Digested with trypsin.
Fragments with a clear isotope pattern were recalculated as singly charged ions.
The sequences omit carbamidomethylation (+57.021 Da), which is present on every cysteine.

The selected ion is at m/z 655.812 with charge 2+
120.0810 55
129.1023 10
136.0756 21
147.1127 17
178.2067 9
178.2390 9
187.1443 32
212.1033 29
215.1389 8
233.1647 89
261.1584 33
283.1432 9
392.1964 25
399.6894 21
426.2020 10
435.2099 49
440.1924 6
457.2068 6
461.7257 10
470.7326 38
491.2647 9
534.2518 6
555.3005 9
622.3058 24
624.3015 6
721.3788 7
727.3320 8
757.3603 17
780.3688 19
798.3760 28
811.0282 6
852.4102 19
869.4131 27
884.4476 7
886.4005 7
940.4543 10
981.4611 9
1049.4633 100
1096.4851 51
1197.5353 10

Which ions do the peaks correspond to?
{"147.1127": "y(1)", "261.1584": "y(3)", "392.1964": "y(4)", "491.2647": "y(5)", "622.3058": "y(6)", "721.3788": "y(7)", "852.4102": "y(8)", "981.4611": "y(9)", "1096.4851": "y(10)", "1197.5353": "y(11)", "215.1389": "b(2)", "129.1023": "y(1)-H2O", "187.1443": "a(2)"}

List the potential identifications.
LTDEMVMVMGGK (confidence 99%)

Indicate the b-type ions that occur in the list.
b2.

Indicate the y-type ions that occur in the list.
y1, y3, y4, y5, y6, y7, y8, y9, y10 and y11.